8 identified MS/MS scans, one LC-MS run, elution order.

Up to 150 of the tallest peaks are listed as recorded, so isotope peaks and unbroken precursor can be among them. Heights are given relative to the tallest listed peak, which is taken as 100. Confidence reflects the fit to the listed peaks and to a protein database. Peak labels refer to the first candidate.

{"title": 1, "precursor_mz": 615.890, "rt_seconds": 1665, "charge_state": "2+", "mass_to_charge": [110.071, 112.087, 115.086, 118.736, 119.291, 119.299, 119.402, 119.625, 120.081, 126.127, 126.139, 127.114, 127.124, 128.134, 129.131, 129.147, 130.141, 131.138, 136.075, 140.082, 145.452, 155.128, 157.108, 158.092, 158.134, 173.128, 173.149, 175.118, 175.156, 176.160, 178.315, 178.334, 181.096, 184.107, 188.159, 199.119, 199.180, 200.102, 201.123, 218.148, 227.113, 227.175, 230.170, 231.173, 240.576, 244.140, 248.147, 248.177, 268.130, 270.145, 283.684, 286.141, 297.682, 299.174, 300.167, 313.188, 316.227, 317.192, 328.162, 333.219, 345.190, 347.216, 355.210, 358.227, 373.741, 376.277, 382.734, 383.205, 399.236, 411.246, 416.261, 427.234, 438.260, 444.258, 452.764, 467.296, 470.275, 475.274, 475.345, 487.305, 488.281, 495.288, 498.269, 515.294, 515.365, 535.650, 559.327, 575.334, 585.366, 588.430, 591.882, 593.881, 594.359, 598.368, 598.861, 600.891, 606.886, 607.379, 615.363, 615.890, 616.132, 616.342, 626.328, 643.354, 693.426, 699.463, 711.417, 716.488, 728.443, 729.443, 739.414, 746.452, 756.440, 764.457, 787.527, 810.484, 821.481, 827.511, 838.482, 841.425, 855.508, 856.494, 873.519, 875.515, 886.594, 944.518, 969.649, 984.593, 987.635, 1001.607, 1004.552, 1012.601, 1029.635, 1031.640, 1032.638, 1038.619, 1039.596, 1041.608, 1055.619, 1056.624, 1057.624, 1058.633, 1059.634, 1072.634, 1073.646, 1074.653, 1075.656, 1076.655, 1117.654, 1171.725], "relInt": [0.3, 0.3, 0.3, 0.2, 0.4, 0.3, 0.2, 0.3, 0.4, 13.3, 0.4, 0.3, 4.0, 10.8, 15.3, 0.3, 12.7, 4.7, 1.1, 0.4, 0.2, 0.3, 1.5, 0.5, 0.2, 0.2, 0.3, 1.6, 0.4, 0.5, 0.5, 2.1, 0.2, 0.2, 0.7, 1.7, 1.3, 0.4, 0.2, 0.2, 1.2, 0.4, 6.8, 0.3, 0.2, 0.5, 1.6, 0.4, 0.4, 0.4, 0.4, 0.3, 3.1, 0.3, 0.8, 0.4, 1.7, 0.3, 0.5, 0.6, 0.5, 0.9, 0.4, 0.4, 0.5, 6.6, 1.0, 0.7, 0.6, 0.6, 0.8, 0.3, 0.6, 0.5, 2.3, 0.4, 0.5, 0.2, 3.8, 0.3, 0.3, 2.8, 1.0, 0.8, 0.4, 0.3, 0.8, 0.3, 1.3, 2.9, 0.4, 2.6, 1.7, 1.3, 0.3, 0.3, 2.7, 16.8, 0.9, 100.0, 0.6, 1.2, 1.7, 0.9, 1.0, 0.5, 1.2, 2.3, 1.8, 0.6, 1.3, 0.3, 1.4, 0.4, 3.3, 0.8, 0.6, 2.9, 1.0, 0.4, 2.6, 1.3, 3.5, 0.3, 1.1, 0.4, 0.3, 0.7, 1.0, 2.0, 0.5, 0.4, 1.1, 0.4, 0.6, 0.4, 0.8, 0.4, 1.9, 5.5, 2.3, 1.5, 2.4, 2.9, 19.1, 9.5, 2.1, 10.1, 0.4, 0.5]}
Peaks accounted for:
376.277  y1 +K(+229.16)
475.345  y2 +V
588.430  y3 +L
716.488  y4 +Q
787.527  y5 +A
886.594  y6 +V
987.635  y7 +T
244.140  b2 +RS
345.190  b3 +T
444.258  b4 +V
515.294  b5 +A
643.354  b6 +Q
756.440  b7 +L
855.508  b8 +V
699.463  y4-17
227.113  b2-17
328.162  b3-17
427.234  b4-17
498.269  b5-17
626.328  b6-17
739.414  b7-17
838.482  b8-17
317.192  a3
416.261  a4
615.363  a6
728.443  a7
827.511  a8
606.886  parent-18^2+
607.379  parent-17^2+
615.890  parent^2+
299.174  int. VAQ
313.188  int. AQL
112.087  imm R-17
230.170  cleaved tag
126.127  reporter ion
127.124  reporter ion
128.134  reporter ion
129.131  reporter ion
130.141  reporter ion
131.138  reporter ion
231.173  cleaved tag isotope
729.443  a7 isotope
Matches: {"RSTVAQLVK(+229.16)": "99%"}
Theoretical neutral mass: 1229.7659 Da
Explained intensity: 64%
Bond coverage: 7 of 8
From protein: ATP synthase F(1) complex subunit alpha, mitochondrial (ATP5F1A, P25705)
Taxon: Homo sapiens

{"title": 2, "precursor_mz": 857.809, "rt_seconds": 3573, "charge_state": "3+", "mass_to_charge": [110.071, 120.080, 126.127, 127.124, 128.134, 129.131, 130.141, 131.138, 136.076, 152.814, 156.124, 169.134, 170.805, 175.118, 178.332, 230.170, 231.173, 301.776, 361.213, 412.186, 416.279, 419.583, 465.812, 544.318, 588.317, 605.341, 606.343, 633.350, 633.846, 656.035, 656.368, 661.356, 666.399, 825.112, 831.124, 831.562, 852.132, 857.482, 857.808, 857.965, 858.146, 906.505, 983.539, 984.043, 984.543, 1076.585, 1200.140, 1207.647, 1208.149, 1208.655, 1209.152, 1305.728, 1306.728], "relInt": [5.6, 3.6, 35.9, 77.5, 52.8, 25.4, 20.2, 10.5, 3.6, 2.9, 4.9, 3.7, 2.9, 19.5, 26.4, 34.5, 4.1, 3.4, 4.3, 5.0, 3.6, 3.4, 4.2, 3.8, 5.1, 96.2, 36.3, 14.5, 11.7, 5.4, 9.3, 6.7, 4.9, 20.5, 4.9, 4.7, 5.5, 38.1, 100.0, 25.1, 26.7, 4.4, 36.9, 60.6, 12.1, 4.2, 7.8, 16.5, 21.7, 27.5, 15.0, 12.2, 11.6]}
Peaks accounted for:
175.118  y1 +R
605.341  y5
633.350  y9^2+
361.213  b1 +(+229.16)-M
416.279  b3^2+ +K(+229.16)L
465.812  b4^2+ +V
1305.728  b7 +MED
983.539  b11^2+
588.317  y5-17
661.356  int. DGK(+229.16)M
136.076  imm Y
230.170  cleaved tag
126.127  reporter ion
127.124  reporter ion
128.134  reporter ion
129.131  reporter ion
130.141  reporter ion
131.138  reporter ion
231.173  cleaved tag isotope
606.343  y5 isotope
633.846  y9^2+ isotope
984.043  b11^2+ isotope
984.543  b11^2+ 2nd isotope
1306.728  b7 isotope
Matches: {"(+229.16)-MK(+229.16)LVMEDGK(+229.16)MDPVAYR with an M+1 precursor": "90%"}
Theoretical neutral mass: 2569.4039 Da
Explained intensity: 60%
Bond coverage: 6 of 15
From protein: Glutamine--tRNA ligase (QARS1, P47897)
Taxon: Homo sapiens

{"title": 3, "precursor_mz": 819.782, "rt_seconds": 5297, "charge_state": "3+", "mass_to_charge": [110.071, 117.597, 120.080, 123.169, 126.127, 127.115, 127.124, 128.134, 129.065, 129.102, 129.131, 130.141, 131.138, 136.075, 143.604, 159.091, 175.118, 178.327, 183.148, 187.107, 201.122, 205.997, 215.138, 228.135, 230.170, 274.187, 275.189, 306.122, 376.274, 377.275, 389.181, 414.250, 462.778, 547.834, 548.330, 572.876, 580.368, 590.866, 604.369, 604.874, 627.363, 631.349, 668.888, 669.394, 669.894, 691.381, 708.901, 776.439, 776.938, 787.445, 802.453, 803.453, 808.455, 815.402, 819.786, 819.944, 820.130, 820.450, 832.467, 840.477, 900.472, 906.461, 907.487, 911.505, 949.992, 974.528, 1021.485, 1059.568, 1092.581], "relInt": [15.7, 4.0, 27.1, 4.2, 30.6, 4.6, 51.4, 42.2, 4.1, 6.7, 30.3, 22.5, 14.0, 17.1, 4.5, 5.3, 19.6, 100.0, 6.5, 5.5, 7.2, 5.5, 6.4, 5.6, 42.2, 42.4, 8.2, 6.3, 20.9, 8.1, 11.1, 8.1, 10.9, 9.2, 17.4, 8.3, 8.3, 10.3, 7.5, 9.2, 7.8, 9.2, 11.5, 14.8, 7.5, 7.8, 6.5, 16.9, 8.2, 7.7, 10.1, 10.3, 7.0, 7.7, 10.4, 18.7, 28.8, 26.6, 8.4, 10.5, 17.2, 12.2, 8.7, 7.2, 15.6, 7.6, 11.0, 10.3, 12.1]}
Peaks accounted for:
175.118  y1 +R
274.187  y2 +V
631.349  y5 +LED
906.461  y7 +QF
1021.485  y8 +D
414.250  b5^2+
462.778  b6^2+ +P
547.834  b8^2+ +LG
604.369  b9^2+ +L
668.888  b10^2+ +E
120.080  imm F
230.170  cleaved tag
126.127  reporter ion
127.124  reporter ion
128.134  reporter ion
129.131  reporter ion
130.141  reporter ion
131.138  reporter ion
275.189  y2 isotope
604.874  b9^2+ isotope
669.394  b10^2+ isotope
669.894  b10^2+ 2nd isotope
Matches: {"(+229.16)-RLAQEPLGLEVDQFLEDVR with an M+1 precursor": "99%"}
Theoretical neutral mass: 2455.3274 Da
Explained intensity: 44%
Bond coverage: 10 of 18
From protein: Ribosome biogenesis protein NOP53 (NOP53, Q9NZM5)
Taxon: Homo sapiens

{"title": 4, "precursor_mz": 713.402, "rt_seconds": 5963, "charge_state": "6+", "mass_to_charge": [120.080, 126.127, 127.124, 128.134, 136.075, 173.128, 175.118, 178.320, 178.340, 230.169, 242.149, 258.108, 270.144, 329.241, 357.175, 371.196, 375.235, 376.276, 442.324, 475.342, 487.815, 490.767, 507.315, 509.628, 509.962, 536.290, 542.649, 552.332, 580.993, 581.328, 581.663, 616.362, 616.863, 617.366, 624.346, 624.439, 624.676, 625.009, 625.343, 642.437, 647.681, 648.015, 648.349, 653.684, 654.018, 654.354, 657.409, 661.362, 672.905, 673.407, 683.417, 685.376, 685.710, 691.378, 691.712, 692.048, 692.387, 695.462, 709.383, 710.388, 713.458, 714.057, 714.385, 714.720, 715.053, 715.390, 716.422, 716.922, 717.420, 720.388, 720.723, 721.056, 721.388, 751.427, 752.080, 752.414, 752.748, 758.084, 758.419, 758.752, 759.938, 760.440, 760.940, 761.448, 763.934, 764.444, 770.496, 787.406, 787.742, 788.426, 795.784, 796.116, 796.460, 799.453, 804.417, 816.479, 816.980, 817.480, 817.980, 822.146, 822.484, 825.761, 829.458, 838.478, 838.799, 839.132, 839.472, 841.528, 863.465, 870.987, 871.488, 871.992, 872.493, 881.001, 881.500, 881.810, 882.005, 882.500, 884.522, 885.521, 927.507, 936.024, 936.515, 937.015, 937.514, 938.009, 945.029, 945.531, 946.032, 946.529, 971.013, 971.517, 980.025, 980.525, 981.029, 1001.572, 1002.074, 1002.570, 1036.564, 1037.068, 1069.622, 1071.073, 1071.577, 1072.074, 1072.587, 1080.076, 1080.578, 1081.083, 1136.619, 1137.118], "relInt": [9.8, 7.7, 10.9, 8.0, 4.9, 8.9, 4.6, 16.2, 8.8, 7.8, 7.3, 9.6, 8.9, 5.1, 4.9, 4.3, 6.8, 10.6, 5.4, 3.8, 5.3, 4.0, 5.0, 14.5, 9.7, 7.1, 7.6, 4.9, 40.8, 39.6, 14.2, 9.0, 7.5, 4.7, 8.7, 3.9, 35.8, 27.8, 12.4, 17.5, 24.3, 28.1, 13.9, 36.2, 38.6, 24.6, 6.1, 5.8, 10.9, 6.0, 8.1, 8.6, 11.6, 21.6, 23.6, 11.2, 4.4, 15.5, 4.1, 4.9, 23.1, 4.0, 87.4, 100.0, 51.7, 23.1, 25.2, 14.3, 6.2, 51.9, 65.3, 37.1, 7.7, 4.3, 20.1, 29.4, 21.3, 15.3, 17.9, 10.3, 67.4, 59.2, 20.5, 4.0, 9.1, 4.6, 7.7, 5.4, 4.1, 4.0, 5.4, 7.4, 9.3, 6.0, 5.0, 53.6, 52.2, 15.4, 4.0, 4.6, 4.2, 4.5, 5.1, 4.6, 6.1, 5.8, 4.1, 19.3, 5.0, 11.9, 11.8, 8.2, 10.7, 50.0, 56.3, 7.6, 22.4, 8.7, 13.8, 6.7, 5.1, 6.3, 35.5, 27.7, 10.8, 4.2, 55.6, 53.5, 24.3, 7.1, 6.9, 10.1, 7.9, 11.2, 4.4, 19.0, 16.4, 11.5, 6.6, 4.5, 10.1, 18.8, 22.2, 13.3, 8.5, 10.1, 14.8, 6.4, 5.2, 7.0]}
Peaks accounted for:
175.118  y1 +R
375.235  y3 +VT
487.815  y6^2+ +K(+229.16)LE
552.332  y7^2+ +E
616.362  y8^2+ +Q
672.905  y9^2+ +L
716.422  y10^2+ +S
759.938  y11^2+ +S
816.479  y12^2+ +I
881.001  y13^2+ +E
945.029  y14^2+ +Q
1001.572  y15^2+ +L
763.934  b10^2+
509.628  b10^3+
542.649  b11^3+ +V
870.987  b12^2+ +D
580.993  b12^3+
624.676  b13^3+ +M
980.025  b14^2+ +S
653.684  b14^3+
1036.564  b15^2+ +L
691.378  b15^3+
1080.076  b16^2+ +S
720.388  b16^3+
1136.619  b17^2+ +L
758.084  b17^3+
795.784  b18^3+ +L
751.427  y11-17^2+
936.024  y14-18^2+
927.507  b13-18^2+
971.013  b14-18^2+
971.517  b14-17^2+
1071.073  b16-18^2+
242.149  int. LQ
258.108  int. QE
230.169  cleaved tag
126.127  reporter ion
127.124  reporter ion
128.134  reporter ion
509.962  b10^3+ isotope
581.328  b12^3+ isotope
581.663  b12^3+ 2nd isotope
616.863  y8^2+ isotope
617.366  y8^2+ 2nd isotope
625.009  b13^3+ isotope
625.343  b13^3+ 2nd isotope
654.018  b14^3+ isotope
654.354  b14^3+ 2nd isotope
673.407  y9^2+ isotope
691.712  b15^3+ isotope
692.048  b15^3+ 2nd isotope
692.387  b15^3+ 3rd isotope
716.922  y10^2+ isotope
717.420  y10^2+ 2nd isotope
720.723  b16^3+ isotope
721.056  b16^3+ 2nd isotope
721.388  b16^3+ 3rd isotope
758.419  b17^3+ isotope
758.752  b17^3+ 2nd isotope
760.440  y11^2+ isotope
760.940  y11^2+ 2nd isotope
761.448  y11^2+ 3rd isotope
796.116  b18^3+ isotope
816.980  y12^2+ isotope
817.480  y12^2+ 2nd isotope
817.980  y12^2+ 3rd isotope
871.488  b12^2+ isotope
871.992  b12^2+ 2nd isotope
872.493  b12^2+ 3rd isotope
881.500  y13^2+ isotope
882.005  y13^2+ 2nd isotope
882.500  y13^2+ 3rd isotope
945.531  y14^2+ isotope
946.032  y14^2+ 2nd isotope
946.529  y14^2+ 3rd isotope
980.525  b14^2+ isotope
981.029  b14^2+ 2nd isotope
1002.074  y15^2+ isotope
1002.570  y15^2+ 2nd isotope
1037.068  b15^2+ isotope
1071.577  b16-18^2+ isotope
1072.074  b16-18^2+ 2nd isotope
1080.578  b16^2+ isotope
1081.083  b16^2+ 2nd isotope
1137.118  b17^2+ isotope
Matches: {"(+229.16)-RLESNK(+229.16)PAGDVDMSLSLLQEISSLQEK(+229.16)LEVTR with an M+2 precursor": "99%"}
Theoretical neutral mass: 4272.3608 Da
Explained intensity: 64%
Bond coverage: 19 of 31
From protein: CAP-Gly domain-containing linker protein 1 (CLIP1, P30622)
Taxon: Homo sapiens

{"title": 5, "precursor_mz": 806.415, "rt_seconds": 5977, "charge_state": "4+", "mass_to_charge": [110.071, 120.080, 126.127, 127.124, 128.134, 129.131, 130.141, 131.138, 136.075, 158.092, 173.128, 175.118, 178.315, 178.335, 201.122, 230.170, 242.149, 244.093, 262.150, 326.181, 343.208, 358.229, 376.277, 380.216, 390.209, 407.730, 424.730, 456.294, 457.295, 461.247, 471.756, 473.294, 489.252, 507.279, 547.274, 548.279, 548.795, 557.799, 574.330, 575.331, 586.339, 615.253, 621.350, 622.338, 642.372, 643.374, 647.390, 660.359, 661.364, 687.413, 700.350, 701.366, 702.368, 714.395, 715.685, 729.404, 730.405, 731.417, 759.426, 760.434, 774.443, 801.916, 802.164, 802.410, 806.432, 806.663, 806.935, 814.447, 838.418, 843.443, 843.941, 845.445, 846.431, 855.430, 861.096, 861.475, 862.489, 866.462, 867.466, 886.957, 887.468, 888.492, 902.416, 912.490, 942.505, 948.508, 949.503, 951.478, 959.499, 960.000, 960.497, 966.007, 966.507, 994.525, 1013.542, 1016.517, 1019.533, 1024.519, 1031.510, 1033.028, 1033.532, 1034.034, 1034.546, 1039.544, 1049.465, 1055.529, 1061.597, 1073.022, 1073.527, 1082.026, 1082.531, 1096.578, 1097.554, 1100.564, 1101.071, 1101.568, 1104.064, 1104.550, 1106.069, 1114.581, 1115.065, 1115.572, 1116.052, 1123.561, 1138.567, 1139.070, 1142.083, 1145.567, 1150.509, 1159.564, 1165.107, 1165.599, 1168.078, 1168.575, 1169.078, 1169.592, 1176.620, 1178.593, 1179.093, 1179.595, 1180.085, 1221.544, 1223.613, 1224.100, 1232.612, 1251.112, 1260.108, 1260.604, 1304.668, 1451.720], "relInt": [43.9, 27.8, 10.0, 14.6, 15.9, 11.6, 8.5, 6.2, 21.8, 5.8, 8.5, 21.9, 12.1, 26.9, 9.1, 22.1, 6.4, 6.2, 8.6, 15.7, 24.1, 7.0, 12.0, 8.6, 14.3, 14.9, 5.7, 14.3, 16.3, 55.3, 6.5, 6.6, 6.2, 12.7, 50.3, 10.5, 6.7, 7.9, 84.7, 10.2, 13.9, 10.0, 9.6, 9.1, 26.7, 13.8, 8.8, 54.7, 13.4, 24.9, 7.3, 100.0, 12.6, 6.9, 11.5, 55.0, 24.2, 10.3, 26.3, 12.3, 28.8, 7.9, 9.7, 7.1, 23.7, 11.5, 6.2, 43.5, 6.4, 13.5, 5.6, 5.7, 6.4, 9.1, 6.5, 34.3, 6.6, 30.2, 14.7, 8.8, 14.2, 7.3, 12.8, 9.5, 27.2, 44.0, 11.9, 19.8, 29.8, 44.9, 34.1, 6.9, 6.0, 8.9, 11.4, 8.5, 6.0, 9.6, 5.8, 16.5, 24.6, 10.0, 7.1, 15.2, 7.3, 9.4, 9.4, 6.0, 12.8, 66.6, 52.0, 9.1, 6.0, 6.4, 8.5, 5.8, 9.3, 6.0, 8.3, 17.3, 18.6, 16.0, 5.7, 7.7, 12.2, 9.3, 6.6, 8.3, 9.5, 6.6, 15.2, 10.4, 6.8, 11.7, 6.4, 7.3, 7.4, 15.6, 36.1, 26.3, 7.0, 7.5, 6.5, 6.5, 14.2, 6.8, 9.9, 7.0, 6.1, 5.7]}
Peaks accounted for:
175.118  y1 +R
343.208  y3 +PA
456.294  y4 +L
642.372  y5 +W
729.404  y6 +S
866.462  y7 +H
994.525  y8 +Q
1168.078  y18^2+
547.274  b3 +(+229.16)-AMD
660.359  b4 +L
759.426  b5 +V
1016.517  b7 +QE
1145.567  b8 +E
845.445  b12^2+
959.499  b14^2+ +LD
1033.028  b15^2+ +F
1178.593  b17^2+ +YQ
158.092  y1-17
326.181  y3-17
424.730  y7-18^2+
489.252  y8-17^2+
1159.564  y18-17^2+
1223.613  y19-17^2+
1024.519  b15-17^2+
801.916  parent-17^4+
110.071  imm H
120.080  imm F
136.075  imm Y
230.170  cleaved tag
126.127  reporter ion
127.124  reporter ion
128.134  reporter ion
129.131  reporter ion
130.141  reporter ion
131.138  reporter ion
548.279  b3 isotope
643.374  y5 isotope
661.364  b4 isotope
730.405  y6 isotope
760.434  b5 isotope
802.164  parent-17^4+ isotope
802.410  parent-17^4+ 2nd isotope
867.466  y7 isotope
960.000  b14^2+ isotope
960.497  b14^2+ 2nd isotope
1033.532  b15^2+ isotope
1034.034  b15^2+ 2nd isotope
1168.575  y18^2+ isotope
1169.078  y18^2+ 2nd isotope
1179.093  b17^2+ isotope
1179.595  b17^2+ 2nd isotope
Matches: {"(+229.16)-AMDLVQEEFLQRLDFYQHSWLPAR with an M+1 precursor": "95%"}
Theoretical neutral mass: 3220.6331 Da
Explained intensity: 40%
Bond coverage: 16 of 23
From protein: MYG1 exonuclease (MYG1, Q9HB07)
Taxon: Homo sapiens

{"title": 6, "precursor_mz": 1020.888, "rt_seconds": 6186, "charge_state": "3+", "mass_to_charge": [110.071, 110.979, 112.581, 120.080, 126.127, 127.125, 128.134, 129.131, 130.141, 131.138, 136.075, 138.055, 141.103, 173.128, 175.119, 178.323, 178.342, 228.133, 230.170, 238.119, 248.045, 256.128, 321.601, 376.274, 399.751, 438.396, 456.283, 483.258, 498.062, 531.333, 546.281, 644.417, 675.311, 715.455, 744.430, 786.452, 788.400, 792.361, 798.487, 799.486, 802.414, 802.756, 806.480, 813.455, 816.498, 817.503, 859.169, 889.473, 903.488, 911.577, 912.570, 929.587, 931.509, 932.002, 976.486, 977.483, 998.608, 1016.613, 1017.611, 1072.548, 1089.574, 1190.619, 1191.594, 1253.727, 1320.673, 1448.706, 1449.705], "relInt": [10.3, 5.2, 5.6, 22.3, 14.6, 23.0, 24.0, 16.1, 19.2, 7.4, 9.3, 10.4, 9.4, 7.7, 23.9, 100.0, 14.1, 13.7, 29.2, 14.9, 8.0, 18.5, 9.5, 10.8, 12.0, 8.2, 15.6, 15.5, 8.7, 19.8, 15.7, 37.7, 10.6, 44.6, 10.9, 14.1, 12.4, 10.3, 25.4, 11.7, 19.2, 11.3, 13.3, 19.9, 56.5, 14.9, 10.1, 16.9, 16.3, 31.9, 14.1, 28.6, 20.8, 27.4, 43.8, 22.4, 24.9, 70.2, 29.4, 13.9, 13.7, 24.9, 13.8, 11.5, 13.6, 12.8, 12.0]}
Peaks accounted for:
175.119  y1 +R
546.281  y4 +YAH
675.311  y5 +E
788.400  y6 +L
976.486  y8 +ST
1089.574  y9 +L
1190.619  y10 +T
1448.706  y12 +EE
531.333  b3 +(+229.16)-TSI
644.417  b4 +I
715.455  b5 +A
816.498  b6 +T
929.587  b7 +I
1016.613  b8 +S
1072.548  y9-17
798.487  b6-18
911.577  b7-18
998.608  b8-18
1253.727  b11-18
228.133  int. LN
238.119  int. SPA-18
256.128  int. SPA
483.258  int. PASLN
110.071  imm H
136.075  imm Y
230.170  cleaved tag
126.127  reporter ion
127.125  reporter ion
128.134  reporter ion
129.131  reporter ion
130.141  reporter ion
131.138  reporter ion
799.486  b6-18 isotope
817.503  b6 isotope
977.483  y8 isotope
1017.611  b8 isotope
1449.705  y12 isotope
Matches: {"(+229.16)-TSIIATISPASLNLEETLSTLEYAHR with an M+1 precursor": "99%"}
Theoretical neutral mass: 3058.6389 Da
Explained intensity: 63%
Bond coverage: 14 of 25
From protein: Kinesin-like protein KIF11 (KIF11, P52732)
Taxon: Homo sapiens

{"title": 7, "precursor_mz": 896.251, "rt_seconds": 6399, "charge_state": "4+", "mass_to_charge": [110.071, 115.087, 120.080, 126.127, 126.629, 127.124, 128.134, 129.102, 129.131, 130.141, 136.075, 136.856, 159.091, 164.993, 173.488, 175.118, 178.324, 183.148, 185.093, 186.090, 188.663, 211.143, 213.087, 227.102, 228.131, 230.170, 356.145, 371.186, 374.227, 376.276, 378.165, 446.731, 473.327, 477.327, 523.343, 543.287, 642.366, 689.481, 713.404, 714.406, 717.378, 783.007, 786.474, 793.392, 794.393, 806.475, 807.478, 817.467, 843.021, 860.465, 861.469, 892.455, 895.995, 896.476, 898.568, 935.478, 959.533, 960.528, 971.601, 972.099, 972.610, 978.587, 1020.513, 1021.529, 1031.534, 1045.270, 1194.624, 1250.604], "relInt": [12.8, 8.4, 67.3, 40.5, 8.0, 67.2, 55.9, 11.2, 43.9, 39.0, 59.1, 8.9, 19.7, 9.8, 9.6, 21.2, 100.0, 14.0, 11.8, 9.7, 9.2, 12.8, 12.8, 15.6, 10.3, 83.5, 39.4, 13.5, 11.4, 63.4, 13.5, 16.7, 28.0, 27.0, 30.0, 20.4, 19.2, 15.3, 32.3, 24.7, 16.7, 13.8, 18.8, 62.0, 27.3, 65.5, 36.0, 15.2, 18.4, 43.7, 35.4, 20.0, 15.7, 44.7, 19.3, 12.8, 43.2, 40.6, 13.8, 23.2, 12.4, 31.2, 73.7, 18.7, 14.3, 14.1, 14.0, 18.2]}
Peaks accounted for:
175.118  y1 +R
898.568  y8
786.474  y12^2+
843.021  y13^2+ +L
971.601  y16^2+ +ASV
793.392  b5
892.455  b6 +V
1020.513  b7 +Q
895.995  parent^4+
378.165  int. YVD
136.075  imm Y
230.170  cleaved tag
126.127  reporter ion
127.124  reporter ion
128.134  reporter ion
129.131  reporter ion
130.141  reporter ion
794.393  b5 isotope
972.099  y16^2+ isotope
Matches: {"(+229.16)-YAVDDVQYVDEIASVLTSQK(+229.16)PSVLLTLR with an M+1 precursor": "90%"}
Theoretical neutral mass: 3579.9806 Da
Explained intensity: 38%
Bond coverage: 8 of 27
From protein: Xaa-Pro dipeptidase (PEPD, P12955)
Taxon: Homo sapiens

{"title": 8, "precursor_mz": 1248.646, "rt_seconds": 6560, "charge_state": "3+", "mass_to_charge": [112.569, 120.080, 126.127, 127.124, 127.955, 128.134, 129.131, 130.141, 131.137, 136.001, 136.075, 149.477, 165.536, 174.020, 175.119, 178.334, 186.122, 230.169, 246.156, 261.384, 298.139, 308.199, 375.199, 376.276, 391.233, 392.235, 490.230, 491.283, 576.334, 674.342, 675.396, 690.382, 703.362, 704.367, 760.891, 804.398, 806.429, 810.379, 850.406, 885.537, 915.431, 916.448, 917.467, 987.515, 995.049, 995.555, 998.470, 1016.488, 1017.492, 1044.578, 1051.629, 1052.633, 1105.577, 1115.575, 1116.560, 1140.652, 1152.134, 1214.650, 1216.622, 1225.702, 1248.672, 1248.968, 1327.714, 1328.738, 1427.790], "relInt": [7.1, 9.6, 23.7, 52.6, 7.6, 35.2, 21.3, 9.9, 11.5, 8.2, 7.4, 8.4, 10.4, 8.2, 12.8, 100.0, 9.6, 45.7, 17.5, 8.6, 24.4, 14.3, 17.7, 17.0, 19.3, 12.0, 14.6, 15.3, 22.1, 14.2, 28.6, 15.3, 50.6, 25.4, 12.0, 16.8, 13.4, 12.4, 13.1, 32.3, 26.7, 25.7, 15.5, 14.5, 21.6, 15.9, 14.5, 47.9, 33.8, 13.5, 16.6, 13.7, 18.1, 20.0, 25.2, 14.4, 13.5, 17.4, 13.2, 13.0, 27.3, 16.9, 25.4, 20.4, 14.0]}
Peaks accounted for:
175.119  y1 +R
246.156  y2 +A
375.199  y3 +E
490.230  y4 +D
674.342  y6 +LA
987.515  y9 +ALE
1115.575  y10 +Q
1214.650  y11 +V
1327.714  y12 +L
491.283  b2 +(+229.16)-NF
703.362  b4 +PD
915.431  b6 +PD
1016.488  b7 +T
998.470  b7-18
308.199  int. PPL
120.080  imm F
230.169  cleaved tag
126.127  reporter ion
127.124  reporter ion
128.134  reporter ion
129.131  reporter ion
130.141  reporter ion
131.137  reporter ion
704.367  b4 isotope
1017.492  b7 isotope
Matches: {"(+229.16)-NFPDPDTPPLTIFSSNDDIVLVQALELADEAR with an M+2 precursor": "85%", "none of these": "15%"}
Theoretical neutral mass: 3740.8988 Da
Explained intensity: 45%
Bond coverage: 13 of 31
From protein: Ubiquitin thioesterase OTU1 (YOD1, Q5VVQ6)
Taxon: Homo sapiens

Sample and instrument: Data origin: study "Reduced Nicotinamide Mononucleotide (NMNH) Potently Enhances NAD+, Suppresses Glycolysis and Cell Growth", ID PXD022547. The sample was prepared from Homo sapiens. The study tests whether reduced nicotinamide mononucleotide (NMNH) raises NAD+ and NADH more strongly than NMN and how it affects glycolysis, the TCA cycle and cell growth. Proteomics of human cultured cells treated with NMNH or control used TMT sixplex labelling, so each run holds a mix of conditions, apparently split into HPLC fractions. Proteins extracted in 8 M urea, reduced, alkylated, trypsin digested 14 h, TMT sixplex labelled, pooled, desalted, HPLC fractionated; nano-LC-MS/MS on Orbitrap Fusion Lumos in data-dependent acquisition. Sample conditions: material: cultured cells. Enzymatic digestion was performed using trypsin. Data were collected with HCD fragmentation on Orbitrap Fusion Lumos.